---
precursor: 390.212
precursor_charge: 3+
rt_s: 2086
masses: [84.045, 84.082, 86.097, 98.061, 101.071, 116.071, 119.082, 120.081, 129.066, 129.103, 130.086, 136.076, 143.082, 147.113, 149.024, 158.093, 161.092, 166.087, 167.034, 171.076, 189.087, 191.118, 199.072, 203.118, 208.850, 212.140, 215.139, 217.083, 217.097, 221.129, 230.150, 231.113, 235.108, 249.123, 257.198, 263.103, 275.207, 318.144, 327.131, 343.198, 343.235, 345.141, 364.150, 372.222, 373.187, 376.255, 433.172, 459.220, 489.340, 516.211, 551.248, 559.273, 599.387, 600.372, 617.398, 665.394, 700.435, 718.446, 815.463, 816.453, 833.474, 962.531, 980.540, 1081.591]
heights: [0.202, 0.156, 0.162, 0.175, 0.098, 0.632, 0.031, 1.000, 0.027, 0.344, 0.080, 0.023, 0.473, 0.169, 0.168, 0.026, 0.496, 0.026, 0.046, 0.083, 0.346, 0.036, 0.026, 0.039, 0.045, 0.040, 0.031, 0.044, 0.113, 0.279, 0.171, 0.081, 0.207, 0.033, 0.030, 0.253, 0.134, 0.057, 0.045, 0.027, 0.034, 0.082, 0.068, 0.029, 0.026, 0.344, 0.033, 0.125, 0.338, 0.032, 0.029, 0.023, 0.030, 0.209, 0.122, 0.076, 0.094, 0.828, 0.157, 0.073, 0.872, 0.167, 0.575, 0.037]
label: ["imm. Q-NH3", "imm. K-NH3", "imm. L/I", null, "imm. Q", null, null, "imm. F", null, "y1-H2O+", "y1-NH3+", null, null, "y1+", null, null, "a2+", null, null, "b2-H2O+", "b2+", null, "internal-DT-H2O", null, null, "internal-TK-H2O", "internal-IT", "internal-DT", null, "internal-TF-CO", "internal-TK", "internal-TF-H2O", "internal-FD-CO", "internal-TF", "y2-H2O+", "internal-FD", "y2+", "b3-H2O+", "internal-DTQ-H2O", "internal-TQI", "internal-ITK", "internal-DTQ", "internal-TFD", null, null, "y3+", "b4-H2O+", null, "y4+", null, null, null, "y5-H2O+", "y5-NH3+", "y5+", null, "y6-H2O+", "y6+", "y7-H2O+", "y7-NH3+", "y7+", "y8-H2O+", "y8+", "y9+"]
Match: STFDTQITKK
Match probability: 99%
Explained intensity: 80% | Bond coverage: 9 of 9 | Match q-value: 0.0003 | Protein: DNA-dependent protein kinase catalytic subunit (PRKDC, P78527) | Protein positions: 1861-1870 | Protein's organism: Homo sapiens

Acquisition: Material from Homo sapiens was analysed. The sample: material: lung tumor tissue; clinical group: non-small cell lung carcinoma; extract: MHC class I immunoprecipitation (W6/32), eluted peptides. Take into account that no protease digestion was applied to these peptides. Mass spectrometer: orbitrap.